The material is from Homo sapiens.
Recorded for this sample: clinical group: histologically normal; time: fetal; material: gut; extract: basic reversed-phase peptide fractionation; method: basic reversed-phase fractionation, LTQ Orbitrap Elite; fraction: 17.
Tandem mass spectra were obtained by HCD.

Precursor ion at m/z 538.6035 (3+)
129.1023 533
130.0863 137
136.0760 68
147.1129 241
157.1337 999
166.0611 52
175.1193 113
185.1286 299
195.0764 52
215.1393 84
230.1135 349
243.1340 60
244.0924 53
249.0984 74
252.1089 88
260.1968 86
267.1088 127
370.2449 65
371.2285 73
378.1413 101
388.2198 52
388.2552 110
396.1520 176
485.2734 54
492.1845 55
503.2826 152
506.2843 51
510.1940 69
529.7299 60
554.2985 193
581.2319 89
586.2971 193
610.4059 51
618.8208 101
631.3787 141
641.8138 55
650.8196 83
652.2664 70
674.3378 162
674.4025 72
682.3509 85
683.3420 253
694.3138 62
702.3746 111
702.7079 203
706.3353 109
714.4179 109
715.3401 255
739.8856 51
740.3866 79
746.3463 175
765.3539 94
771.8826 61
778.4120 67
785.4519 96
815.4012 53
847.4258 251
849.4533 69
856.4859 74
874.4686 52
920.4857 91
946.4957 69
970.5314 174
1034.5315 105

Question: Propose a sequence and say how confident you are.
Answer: ALEEHNAAM[+15.9949]KDQLK (99%)

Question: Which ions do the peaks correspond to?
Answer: 129.1023: y(1)-H2O | 130.0863: y(1)-NH3 | 147.1129: y(1) | 157.1337: a(2) | 185.1286: b(2) | 215.1393: int LE-CO | 243.1340: int LE | 244.0924: int DQ | 249.0984: int EH-H2O | 252.1089: int HN | 260.1968: y(2) | 267.1088: int EH | 370.2449: y(3)-H2O | 371.2285: y(3)-NH3 | 378.1413: int EEH-H2O | 388.2552: y(3) | 396.1520: int EEH | 485.2734: y(4)-H2O | 503.2826: y(4) | 510.1940: int EEHN | 554.2985: y(10)-CH4SO++ | 586.2971: y(10)++ | 618.8208: y(11)-CH4SO++ | 631.3787: y(5) | 641.8138: y(11)-H2O++ | 650.8196: y(11)++ | 683.3420: y(12)-CH4SO++ | 694.3138: b(6) | 706.3353: y(12)-H2O++ | 714.4179: y(6)-CH4SO | 715.3401: y(12)++ | 739.8856: y(13)-CH4SO++ | 740.3866: y(13)-CH4SO++ iso1 | 765.3539: b(7) | 771.8826: y(13)++ | 778.4120: y(6) | 785.4519: y(7)-CH4SO | 849.4533: y(7) | 856.4859: y(8)-CH4SO | 920.4857: y(8) | 970.5314: y(9)-CH4SO | 1034.5315: y(9)

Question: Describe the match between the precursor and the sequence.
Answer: The mass error is +0.5 ppm, as the calculated m/z is 538.6032.

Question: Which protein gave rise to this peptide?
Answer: Hamartin (TSC1, Q92574), residues 728 to 741.

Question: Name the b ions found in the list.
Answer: b2, b6 and b7.

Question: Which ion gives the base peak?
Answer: m/z: 157.1337 | Ion: a(2) | Description: the first 2 residues (AL), charge 1+, minus CO